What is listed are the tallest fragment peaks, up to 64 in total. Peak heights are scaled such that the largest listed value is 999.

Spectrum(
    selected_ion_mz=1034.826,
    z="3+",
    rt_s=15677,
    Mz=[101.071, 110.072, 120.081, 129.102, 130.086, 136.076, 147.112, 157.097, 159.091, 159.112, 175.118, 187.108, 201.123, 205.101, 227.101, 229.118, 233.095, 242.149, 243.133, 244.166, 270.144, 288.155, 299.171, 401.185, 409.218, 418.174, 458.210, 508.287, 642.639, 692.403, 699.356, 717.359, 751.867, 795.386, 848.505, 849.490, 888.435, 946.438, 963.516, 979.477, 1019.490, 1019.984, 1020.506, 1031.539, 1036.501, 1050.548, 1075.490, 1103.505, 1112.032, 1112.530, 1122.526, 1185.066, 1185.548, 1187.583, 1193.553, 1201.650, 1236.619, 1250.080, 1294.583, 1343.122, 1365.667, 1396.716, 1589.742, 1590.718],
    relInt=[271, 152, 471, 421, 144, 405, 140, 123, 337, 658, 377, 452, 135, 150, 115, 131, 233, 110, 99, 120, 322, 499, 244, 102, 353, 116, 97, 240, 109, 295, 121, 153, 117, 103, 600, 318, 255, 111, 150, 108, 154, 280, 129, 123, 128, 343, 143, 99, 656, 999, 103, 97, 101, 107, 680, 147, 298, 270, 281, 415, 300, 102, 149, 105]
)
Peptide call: SVTMGQLYGQFDSVSHEWSDGVLAVSFR (secure)
Monoisotopic mass: 3101.4553 Da
Intensity explained: 79%
Cleavages seen: 18 of 27
Neutral mass: 3101.456 Da
Peak labels:
- 101.071: imm Q
- 110.072: imm H
- 120.081: imm F
- 129.102: int. GV-CO
- 136.076: imm Y
- 157.097: int. GV
- 159.091: imm W
- 159.112: a(2)
- 175.118: y(1)
- 187.108: b(2)
- 201.123: int. VT
- 205.101: int. TM-CO
- 233.095: int. TM
- 242.149: int. QL
- 270.144: b(3)-H2O
- 288.155: b(3)
- 299.171: int. GQL
- 401.185: b(4)-H2O
- 409.218: y(3)
- 418.174: int. TMGQ
- 458.210: b(5)-H2O
- 508.287: y(4)
- 692.403: y(6)
- 699.356: b(7)-H2O
- 717.359: b(7)
- 751.867: y(13)++
- 795.386: y(14)++
- 848.505: y(8)
- 888.435: y(16)++
- 963.516: y(9)
- 1019.490: y(18)++
- 1019.984: y(18)++ iso1
- 1050.548: y(10)
- 1103.505: y(20)-NH3++
- 1112.032: y(20)++
- 1112.530: y(20)++ iso1
- 1185.066: y(21)-NH3++
- 1193.553: y(21)++
- 1236.619: y(11)
- 1250.080: y(22)++
- 1365.667: y(12)
- 1589.742: y(14)

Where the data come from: Organism of origin: Homo sapiens. Sample details: material: ejaculated spermatozoa. The protease here was trypsin. Fragment ions were generated by HCD.